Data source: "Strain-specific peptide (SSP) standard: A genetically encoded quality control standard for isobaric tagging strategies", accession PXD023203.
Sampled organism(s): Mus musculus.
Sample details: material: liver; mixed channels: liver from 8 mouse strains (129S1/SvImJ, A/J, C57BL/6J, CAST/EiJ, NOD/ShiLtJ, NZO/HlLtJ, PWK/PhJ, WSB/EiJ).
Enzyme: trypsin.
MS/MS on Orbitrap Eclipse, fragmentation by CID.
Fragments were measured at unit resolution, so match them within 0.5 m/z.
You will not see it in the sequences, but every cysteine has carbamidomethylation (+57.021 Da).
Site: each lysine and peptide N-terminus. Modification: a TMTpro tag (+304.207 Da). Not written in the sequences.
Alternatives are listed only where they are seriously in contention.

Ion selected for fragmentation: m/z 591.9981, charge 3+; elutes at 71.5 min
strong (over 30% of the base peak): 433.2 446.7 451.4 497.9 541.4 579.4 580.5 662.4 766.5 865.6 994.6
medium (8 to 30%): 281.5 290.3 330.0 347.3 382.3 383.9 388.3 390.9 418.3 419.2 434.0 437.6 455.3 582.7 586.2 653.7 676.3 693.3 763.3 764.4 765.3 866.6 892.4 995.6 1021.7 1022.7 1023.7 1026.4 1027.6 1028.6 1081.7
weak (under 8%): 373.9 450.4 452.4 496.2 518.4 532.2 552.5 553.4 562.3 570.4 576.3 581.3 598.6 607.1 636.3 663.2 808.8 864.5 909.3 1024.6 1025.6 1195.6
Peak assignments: 451.4: y1 +K, 579.4: y2 +Q, 290.3: y2++, 693.3: y3 +N, 347.3: y3++, 390.9: y4++ +S, 455.3: y5++ +E, 580.5: b2 +QF, 766.5: b3 +W, 383.9: b3++, 865.6: b4 +V, 994.6: b5 +E, 497.9: b5++, 1081.7: b6 +S, 541.4: b6++, 1195.6: b7 +N, 598.6: b7++, 662.4: b8++ +Q, 532.2: b6-H2O++, 433.2: b4++ or b1, 586.2: precursor-H2O+++, 452.4: y1 iso1, 581.3: b2 iso1, 866.6: b4 iso1, 995.6: b5 iso1
Interpretation: QFWVESNQK
Reliability: 0.99
Alternatives: nothing close
Mods: only the fixed ones
Formula: C69[13C]14H126N16[15N]4O22
Mass error: +1.0 ppm
Share of listed intensity explained: 65%
Neutral mass: 1772.972 Da